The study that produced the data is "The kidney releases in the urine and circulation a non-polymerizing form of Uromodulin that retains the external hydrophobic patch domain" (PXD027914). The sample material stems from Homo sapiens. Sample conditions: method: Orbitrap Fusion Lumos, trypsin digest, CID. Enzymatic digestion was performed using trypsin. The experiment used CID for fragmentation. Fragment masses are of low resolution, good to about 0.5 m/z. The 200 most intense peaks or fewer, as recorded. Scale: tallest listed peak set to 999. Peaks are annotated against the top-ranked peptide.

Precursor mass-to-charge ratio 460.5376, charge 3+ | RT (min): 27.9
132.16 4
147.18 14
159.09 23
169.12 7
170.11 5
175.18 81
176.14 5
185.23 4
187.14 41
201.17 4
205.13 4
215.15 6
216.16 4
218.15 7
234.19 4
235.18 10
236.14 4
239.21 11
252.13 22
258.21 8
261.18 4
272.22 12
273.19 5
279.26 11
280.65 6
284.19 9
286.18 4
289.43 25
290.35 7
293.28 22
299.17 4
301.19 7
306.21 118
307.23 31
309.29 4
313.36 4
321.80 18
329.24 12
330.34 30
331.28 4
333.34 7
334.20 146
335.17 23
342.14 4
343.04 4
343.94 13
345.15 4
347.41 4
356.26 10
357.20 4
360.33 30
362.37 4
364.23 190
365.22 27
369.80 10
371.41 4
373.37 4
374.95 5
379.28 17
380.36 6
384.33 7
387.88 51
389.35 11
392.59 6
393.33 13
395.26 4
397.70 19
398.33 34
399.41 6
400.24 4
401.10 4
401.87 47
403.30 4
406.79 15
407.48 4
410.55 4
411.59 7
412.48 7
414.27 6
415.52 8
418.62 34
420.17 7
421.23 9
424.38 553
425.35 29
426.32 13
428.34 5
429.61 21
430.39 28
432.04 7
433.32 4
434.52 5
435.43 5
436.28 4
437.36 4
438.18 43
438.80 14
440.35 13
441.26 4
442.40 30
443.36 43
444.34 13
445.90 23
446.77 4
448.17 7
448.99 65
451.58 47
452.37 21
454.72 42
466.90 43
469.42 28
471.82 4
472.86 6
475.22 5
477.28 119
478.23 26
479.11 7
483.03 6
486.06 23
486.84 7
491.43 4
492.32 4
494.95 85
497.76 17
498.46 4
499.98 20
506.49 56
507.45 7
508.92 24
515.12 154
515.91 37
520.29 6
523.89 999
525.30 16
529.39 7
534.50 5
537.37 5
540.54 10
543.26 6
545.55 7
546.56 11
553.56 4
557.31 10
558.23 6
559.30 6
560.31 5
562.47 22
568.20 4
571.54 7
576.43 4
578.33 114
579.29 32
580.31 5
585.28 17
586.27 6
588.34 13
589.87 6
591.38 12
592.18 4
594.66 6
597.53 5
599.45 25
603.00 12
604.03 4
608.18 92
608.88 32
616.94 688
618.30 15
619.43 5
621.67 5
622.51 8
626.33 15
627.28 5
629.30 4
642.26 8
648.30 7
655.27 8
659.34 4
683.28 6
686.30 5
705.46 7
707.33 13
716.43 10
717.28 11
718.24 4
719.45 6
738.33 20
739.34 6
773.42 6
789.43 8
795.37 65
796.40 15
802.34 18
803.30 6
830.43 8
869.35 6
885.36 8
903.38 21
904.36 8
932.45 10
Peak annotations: Imm-W = 159.09 | a2 = 306.21 | b2 = 334.20 | y3 = 364.23 | y3 isotope = 365.22 | y7++ = 398.33 | b6++ = 401.87 | y8++ = 466.90 | y4 = 477.28 | y4 isotope = 478.23 | b8++ = 508.92 | y9-H2O++ or y9-NH3++ = 515.12 | y9++ = 523.89 | y5 = 578.33 | y5 isotope = 579.29 | y10++ = 616.94 | y7 = 795.37 | y7 isotope = 796.40 | b7 = 903.38 | b7 isotope = 904.36
Call: FWNHGC[Carbamidomethyl]TLGC[Carbamidomethyl]K
P(correct): 99%
Also possible: none
Modified residues: carbamidomethylation on C6 and carbamidomethylation on C10
Monoisotopic mass: 1378.5911 Da
Backbone bonds with an ion: 7 of 10
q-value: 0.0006
Protein's organism: Homo sapiens
Observed mass: 1378.591 Da
Specificity: one end was not made by the enzyme